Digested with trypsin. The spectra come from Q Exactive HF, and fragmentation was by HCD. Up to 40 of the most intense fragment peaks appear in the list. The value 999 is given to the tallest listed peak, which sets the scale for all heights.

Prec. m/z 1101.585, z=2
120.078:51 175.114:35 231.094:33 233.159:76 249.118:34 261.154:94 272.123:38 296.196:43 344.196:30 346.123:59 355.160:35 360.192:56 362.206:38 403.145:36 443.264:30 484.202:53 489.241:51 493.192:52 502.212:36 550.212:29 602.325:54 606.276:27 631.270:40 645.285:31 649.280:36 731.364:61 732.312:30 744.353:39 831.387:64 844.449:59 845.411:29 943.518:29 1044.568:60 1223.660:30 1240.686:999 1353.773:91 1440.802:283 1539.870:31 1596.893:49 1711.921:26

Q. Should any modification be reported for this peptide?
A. None.

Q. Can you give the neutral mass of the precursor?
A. In daltons, 2201.155, from (m/z − 1.00728) × 2.

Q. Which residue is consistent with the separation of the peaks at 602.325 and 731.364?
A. Here the gap is 129.039, a match for glutamate (E) with its residue mass of 129.043.

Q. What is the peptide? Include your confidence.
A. IFTEDGVSIPVTVIEIEANR
Probability: 0.99

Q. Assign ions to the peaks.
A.
489.241  y4
602.325  y5
731.364  y6
844.449  y7
943.518  y8
1044.568  y9
1240.686  y11
1353.773  y12
1440.802  y13
1539.870  y14
1596.893  y15
1711.921  y16
362.206  b3
606.276  b5
1223.660  y11-NH3
344.196  b3-H2O
645.285  b6-H2O
744.353  b7-H2O
831.387  b8-H2O
272.123  internal DGV
346.123  internal TED
403.145  internal TEDG
493.192  internal FTED